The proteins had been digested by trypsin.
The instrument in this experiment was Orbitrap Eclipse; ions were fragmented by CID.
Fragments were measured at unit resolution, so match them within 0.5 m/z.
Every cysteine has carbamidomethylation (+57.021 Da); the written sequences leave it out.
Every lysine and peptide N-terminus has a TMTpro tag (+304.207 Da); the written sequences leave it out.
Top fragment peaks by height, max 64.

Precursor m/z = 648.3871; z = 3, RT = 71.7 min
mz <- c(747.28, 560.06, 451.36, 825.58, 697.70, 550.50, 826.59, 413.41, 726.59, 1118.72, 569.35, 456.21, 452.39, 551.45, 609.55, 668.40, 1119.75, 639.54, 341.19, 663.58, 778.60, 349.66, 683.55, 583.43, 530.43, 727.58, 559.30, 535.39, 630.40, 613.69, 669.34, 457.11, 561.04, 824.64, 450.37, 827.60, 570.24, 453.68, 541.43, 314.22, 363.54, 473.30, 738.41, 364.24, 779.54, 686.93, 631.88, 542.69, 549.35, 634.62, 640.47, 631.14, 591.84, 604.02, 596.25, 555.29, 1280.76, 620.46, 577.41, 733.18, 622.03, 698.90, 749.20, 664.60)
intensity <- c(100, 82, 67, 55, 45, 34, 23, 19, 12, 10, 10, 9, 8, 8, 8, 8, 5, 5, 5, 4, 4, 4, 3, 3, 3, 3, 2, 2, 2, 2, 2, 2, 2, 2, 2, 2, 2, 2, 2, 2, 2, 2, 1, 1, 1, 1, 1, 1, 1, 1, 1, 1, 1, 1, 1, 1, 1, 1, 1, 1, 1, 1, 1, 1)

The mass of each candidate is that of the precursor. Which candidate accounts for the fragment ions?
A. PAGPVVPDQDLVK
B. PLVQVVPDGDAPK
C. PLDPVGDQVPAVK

Select A (PAGPVVPDQDLVK).

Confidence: 99%
Labelled peaks: b6^2 413.41; y1 451.36; y1 13C 452.39; b3 530.43; y2 550.50; y2 13C 551.45; y7^2 560.06; b9^2 583.43; y8^2 or b4-18 609.55; y3 663.58; y3 13C 664.60; b11^2 697.70; b5 726.59; b5 13C 727.58; b12^2 747.28; y4 778.60; y4 13C 779.54; b6 825.58; b6 13C 826.59; y7 1118.72; y7 13C 1119.75; b10 1280.76